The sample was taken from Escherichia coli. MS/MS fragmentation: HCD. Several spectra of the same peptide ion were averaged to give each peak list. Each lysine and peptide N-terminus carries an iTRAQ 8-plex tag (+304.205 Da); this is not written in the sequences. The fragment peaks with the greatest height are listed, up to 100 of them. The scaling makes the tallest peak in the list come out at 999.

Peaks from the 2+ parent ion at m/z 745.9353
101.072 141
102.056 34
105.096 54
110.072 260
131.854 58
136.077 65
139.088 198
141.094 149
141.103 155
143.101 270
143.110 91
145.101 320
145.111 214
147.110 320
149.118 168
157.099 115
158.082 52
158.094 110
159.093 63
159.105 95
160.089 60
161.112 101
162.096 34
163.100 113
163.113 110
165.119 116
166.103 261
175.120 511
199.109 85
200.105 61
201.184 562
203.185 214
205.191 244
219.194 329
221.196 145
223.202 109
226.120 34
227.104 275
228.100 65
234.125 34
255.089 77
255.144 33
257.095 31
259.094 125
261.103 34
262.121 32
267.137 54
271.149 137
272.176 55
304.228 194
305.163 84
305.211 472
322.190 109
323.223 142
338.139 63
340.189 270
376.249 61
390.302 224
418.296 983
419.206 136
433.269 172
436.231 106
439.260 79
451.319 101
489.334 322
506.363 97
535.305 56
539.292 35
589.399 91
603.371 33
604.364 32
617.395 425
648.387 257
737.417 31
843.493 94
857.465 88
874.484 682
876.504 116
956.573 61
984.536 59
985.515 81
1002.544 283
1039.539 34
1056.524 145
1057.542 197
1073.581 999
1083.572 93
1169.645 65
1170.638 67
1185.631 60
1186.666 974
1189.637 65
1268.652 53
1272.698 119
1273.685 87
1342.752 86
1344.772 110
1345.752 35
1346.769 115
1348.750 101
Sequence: IAQPELVNFR (confidence 0.99)
Chemical formula: C61[13C]7H111N18[15N]O18
Calculated mass: 1489.8560 Da
Intensity explained: 41%
From protein: Multifunctional Ser/Thr-tRNA deacylase ProXp-y (proXp-y, P64483)
Location: 155-164
Species: Escherichia coli
Fragment ions:
175.120 → y1 +R
322.190 → y2 +F
436.231 → y3 +N
535.305 → y4 +V
648.387 → y5 +L
874.484 → y7 +PE
1002.544 → y8 +Q
1073.581 → y9 +A
418.296 → b1 +I
489.334 → b2 +A
617.395 → b3 +Q
843.493 → b5 +PE
956.573 → b6 +L
158.094 → y1-NH3
305.163 → y2-NH3
419.206 → y3-NH3
857.465 → y7-NH3
984.536 → y8-H2O
985.515 → y8-NH3
390.302 → a1
589.399 → a3
737.417 → p-NH3 2+
340.189 → int. PEL
439.260 → int. PELV
101.072 → imm(Q)
102.056 → imm(E)
305.211 → tag ion